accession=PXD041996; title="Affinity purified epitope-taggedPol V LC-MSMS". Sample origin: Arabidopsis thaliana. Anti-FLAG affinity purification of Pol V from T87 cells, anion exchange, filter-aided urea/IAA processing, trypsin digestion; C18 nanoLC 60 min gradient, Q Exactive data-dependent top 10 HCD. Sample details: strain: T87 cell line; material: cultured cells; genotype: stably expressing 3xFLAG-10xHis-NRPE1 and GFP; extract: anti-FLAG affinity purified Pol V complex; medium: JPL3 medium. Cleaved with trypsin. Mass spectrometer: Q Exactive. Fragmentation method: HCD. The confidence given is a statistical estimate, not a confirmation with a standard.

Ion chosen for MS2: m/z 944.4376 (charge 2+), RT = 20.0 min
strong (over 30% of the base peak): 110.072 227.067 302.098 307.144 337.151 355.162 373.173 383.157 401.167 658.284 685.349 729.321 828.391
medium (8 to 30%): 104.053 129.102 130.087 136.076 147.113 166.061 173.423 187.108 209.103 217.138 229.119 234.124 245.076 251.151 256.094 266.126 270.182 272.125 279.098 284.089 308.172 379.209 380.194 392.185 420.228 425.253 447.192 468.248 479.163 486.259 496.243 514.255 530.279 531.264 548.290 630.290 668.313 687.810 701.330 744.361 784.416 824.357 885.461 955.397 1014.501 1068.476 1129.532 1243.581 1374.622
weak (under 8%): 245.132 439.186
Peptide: EDGVIMNDETVHQLC(+57.02)K
Posterior probability: 99%
Modified residues: carbamidomethylation on C15; Molecular formula: C77H126N22O29S2; Precursor mass error: +5.5 ppm; Matched intensity: 55%; Cleavages seen: 14 of 15; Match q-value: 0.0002; Order not shown by the fragments: E1-D2
What each peak is: [(104.053, "imm(M)"), (110.072, "imm(H)"), (129.102, "y1-H2O"), (130.087, "y1-NH3"), (147.113, "y1"), (217.138, "internal IM-CO"), (227.067, "b2-H2O"), (245.076, "b2"), (245.132, "internal IM"), (266.126, "internal HQ"), (270.182, "internal GVI"), (272.125, "internal DGV"), (284.089, "b3-H2O"), (302.098, "b3"), (307.144, "y2"), (373.173, "a4"), (379.209, "internal HQL"), (383.157, "b4-H2O"), (401.167, "b4"), (420.228, "y3"), (486.259, "a5"), (496.243, "b5-H2O"), (514.255, "b5"), (530.279, "y4-H2O"), (531.264, "y4-NH3"), (548.290, "y4"), (668.313, "y5-NH3"), (685.349, "y5"), (687.810, "y11++"), (744.361, "y12++"), (784.416, "y6"), (885.461, "y7"), (1014.501, "y8"), (1129.532, "y9"), (1243.581, "y10"), (1374.622, "y11")]